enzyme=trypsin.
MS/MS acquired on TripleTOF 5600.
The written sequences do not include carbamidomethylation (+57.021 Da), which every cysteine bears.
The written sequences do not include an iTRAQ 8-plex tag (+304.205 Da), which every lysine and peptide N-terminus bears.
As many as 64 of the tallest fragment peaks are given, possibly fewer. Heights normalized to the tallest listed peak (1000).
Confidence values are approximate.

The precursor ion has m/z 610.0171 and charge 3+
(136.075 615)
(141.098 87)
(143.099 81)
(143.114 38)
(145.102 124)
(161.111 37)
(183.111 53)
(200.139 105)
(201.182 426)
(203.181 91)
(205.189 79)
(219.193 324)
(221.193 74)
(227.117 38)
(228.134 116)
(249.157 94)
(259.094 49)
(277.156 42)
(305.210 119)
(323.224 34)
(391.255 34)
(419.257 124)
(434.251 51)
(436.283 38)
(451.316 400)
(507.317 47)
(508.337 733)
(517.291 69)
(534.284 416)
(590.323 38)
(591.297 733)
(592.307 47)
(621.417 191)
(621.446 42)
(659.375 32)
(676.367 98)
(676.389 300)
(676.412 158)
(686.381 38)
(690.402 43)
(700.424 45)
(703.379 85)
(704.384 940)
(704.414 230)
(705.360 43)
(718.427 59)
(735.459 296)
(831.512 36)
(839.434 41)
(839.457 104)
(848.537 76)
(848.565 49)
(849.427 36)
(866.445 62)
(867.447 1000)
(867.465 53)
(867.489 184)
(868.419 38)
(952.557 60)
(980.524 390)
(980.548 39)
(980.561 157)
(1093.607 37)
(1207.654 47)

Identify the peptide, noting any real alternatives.
NDGIYIINLGK, probability 0.99

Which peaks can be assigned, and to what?
136.075 -> imm Y, 200.139 -> internal-IN-CO, 228.134 -> internal-IN, 305.210 -> intact tag, 391.255 -> a1, 419.257 -> b1, 451.316 -> y1, 508.337 -> y2, 534.284 -> b2, 591.297 -> b3, 621.417 -> y3, 676.389 -> a4, 686.381 -> b4-H2O, 704.384 -> b4, 718.427 -> y4-NH3, 735.459 -> y4, 831.512 -> y5-NH3, 848.537 -> y5, 849.427 -> b5-H2O, 867.447 -> b5, 980.524 -> b6, 1093.607 -> b7, 1207.654 -> b8